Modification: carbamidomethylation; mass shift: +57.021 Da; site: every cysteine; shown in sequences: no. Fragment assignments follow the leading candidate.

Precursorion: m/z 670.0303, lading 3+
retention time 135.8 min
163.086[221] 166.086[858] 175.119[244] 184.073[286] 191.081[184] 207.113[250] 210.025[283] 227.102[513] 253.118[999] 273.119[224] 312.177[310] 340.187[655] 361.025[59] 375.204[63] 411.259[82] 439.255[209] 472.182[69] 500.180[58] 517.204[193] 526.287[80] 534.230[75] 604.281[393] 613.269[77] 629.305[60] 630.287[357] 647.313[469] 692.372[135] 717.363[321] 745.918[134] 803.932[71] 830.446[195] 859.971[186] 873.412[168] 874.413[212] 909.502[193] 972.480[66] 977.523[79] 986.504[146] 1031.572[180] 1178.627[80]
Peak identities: 175.12 -> y1 +R, 312.18 -> y2 +H, 604.28 -> y4 +YE, 717.36 -> y5 +I, 830.45 -> y6 +L, 977.52 -> y7 +F, 745.92 -> y11²⁺, 859.97 -> y13²⁺ +ID, 909.50 -> y14²⁺ +V, 191.08 -> b1 +(+43.01)-F, 1031.57 -> b8, 1178.63 -> b9 +F, 163.09 -> a1
Call: (+43.01)-FVIDRPFLFLIYEHR (90%)
Theoretical neutral mass: 2007.0731 Da
Intensity explained: 29%
Cleavages seen: 9 of 14
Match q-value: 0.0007
From protein: Heparin cofactor 2 (LOC106603687, A0A1S3RLE8)
Location: 483-497
Organism: Salmo salar

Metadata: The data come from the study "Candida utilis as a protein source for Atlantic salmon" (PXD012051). This sample is of Salmo salar origin. Atlantic salmon were fed a fishmeal control diet or diets with soybean meal and/or Candida utilis yeast to study distal intestine responses and plasma proteome changes. Plasma from four fish per diet (fishmeal, soybean meal, soybean meal plus 200 g/kg C. utilis, fishmeal plus 200 g/kg C. utilis) was sampled after 30 days of feeding and analysed by label-free proteomics. Experimental condition: material: blood plasma. Cleaved with trypsin. Source instrument: Q Exactive.